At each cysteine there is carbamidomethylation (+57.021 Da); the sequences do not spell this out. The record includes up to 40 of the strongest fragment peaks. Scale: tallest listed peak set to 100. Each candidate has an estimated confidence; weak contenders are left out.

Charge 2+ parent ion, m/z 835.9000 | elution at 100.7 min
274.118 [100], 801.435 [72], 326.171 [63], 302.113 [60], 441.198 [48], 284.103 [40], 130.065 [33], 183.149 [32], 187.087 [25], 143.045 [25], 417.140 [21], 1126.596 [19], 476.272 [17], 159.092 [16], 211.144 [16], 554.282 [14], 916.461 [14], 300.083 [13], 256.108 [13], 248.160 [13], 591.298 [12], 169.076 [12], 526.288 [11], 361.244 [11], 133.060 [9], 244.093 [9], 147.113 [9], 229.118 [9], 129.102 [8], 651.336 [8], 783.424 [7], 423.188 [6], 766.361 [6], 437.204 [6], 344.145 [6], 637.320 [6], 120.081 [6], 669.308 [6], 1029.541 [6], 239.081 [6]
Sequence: DWDQPIDPLDDLTK (prob. 0.99)
PTMs: none; Error: +1.1 ppm; Matched intensity: 77%; Bond coverage: 11 of 13; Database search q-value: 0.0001; Protein match: Damage response protein 1 (DAP1, Q12091); Residues: 108-121; Species: Saccharomyces cerevisiae; Order not shown by the fragments: D1-W2, P8-L9
What each peak is: 129.102: y1-H2O, 147.113: y1, 159.092: immonium W, 183.149: int(PI-CO), 211.144: int(PI), 229.118: int(ID), 244.093: int(DQ), 248.160: y2, 274.118: a2, 284.103: b2-H2O, 302.113: b2, 326.171: int(PID), 344.145: int(LDD), 361.244: y3, 417.140: b3, 441.198: int(DPLD), 476.272: y4, 554.282: int(PLDDL), 591.298: y5, 651.336: int(PIDPLD), 783.424: y7-H2O, 801.435: y7, 916.461: y8, 1029.541: y9, 1126.596: y10

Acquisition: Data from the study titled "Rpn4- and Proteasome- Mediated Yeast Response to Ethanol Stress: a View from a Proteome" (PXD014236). Organism of origin: Saccharomyces cerevisiae. Recorded for this sample: medium: YPD. Digested with trypsin. Mass spectrometer used: Q Exactive HF.